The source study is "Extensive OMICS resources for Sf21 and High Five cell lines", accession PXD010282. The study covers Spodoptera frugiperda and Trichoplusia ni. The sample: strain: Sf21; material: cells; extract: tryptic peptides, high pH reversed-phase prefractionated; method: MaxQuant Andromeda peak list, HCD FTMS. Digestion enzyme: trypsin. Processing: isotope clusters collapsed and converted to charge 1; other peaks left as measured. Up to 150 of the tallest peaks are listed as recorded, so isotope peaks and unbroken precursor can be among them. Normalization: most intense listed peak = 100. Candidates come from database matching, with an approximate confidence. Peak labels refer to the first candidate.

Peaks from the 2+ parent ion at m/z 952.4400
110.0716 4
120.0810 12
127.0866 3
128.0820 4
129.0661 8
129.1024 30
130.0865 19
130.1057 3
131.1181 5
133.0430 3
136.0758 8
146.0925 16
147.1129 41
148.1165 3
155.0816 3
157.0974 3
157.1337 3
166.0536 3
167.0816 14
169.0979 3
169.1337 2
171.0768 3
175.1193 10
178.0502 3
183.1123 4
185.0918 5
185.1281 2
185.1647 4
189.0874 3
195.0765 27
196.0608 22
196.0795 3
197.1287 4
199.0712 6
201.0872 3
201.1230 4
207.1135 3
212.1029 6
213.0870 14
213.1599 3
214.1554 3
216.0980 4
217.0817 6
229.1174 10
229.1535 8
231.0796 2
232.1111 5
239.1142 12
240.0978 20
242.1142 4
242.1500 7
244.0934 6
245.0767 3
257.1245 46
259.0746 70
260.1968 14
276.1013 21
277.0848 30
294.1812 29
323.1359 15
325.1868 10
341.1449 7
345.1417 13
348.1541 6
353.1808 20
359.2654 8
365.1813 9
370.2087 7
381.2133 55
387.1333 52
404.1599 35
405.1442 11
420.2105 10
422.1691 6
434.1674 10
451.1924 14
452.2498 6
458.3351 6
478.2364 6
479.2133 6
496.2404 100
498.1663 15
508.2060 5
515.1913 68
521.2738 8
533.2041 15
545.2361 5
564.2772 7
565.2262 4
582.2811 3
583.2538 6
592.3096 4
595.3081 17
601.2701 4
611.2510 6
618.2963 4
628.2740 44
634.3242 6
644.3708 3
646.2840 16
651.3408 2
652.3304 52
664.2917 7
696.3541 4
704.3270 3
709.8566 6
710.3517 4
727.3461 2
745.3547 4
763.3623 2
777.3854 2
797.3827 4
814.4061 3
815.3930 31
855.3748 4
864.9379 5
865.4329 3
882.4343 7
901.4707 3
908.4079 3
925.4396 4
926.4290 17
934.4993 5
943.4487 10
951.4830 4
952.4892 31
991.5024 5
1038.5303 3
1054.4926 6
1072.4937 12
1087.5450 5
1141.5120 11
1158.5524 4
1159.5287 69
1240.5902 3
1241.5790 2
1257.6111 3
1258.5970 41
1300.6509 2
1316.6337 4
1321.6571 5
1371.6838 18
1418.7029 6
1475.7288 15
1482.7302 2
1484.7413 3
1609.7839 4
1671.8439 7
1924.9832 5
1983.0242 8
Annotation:
ion	m/z
y1	147.1129
y2	294.1812
y3	381.2133
y4	496.2404
y5	595.3081
y6	652.3304
y7	815.3930
y8	943.4487
y9	1072.4937
y10	1159.5287
y11	1258.5970
y12	1371.6838
y14^2	814.4061
b2	277.0848
b3	405.1442
b4	533.2041
b5	646.2840
b6	745.3547
y1-H2O	129.1024
y1-NH3	130.0865
y4-NH3	479.2133
y6-H2O	634.3242
y7-H2O	797.3827
y8-H2O	925.4396
y8-NH3	926.4290
y9-H2O	1054.4926
y10-H2O	1141.5120
y11-H2O	1240.5902
y14-H2O	1609.7839
b2-CH4SO	213.0870
b2-H2O	259.0746
b3-CH4SO	341.1449
b3-H2O	387.1333
b4-H2O	515.1913
b5-H2O	628.2740
b6-H2O	727.3461
int GV	157.0974
int LV-CO	185.1647
int SE-CO	189.0874
int SE-H2O	199.0712
int LV	213.1599
int QL-CO	214.1554
int SE	217.0817
int QL	242.1500
int QQ	257.1245
int M[Oxidation]Q	276.1013
int SEQ	345.1417
int QQL	370.2087
int M[Oxidation]QQ	404.1599
int SEQY	508.2060
immonium F	120.0810
immonium Y	136.0758
y1-H2O+i	130.1057
y1+i	148.1165
Match: EM[Oxidation]QQLVSEQYGVN[Deamidated]SFK - 99%
Modifications: oxidation on M2 and deamidation on N13; Elemental formula: C82H126N20O30S; Error: -0.8 ppm; Intensity explained: 64%; Backbone bonds with an ion: 14 of 15; Measured neutral mass: 1902.865 Da